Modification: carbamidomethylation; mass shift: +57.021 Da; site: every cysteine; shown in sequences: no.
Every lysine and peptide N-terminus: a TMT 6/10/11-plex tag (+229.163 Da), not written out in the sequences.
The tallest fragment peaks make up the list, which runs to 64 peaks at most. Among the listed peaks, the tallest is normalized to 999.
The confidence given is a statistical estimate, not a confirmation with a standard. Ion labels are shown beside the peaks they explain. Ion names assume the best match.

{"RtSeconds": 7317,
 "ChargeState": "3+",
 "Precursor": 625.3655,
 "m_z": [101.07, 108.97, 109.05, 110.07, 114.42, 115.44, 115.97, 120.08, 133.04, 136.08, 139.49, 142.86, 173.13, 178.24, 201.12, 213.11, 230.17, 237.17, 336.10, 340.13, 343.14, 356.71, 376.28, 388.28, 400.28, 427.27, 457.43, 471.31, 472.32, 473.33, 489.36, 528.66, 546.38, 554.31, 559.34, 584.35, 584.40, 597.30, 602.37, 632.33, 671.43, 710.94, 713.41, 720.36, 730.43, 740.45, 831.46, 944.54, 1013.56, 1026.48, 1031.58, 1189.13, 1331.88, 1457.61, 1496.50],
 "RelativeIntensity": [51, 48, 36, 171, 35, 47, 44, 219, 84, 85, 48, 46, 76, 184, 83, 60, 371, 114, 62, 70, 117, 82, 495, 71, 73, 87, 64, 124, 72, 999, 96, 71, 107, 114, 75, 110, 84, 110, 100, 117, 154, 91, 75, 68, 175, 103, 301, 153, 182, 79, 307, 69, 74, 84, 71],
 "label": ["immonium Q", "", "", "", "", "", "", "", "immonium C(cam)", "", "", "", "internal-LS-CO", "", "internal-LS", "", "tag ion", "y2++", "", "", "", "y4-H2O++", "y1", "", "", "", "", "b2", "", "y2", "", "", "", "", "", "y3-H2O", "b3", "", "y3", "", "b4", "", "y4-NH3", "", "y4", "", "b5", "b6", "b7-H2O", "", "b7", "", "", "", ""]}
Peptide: IQLSCLSIQEPK
ID confidence: 0.99
PTMs: only the fixed ones
Monoisotopic mass: 1873.0749 Da
Share of listed intensity explained: 58%
Protein's organism: Felis catus
Precursor neutral mass: 1873.075 Da

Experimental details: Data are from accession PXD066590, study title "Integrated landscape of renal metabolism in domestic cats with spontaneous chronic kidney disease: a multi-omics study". Origin (species): Felis catus. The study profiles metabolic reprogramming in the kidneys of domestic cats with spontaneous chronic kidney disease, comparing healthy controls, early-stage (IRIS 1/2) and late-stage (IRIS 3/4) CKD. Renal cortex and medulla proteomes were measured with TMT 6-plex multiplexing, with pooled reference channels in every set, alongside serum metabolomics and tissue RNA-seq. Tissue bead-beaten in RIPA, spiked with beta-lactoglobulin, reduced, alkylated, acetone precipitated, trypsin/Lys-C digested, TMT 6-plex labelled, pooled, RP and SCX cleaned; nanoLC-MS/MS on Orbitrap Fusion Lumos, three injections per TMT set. The sample: material: kidney medulla. enzyme=trypsin. Run on Orbitrap Fusion Lumos.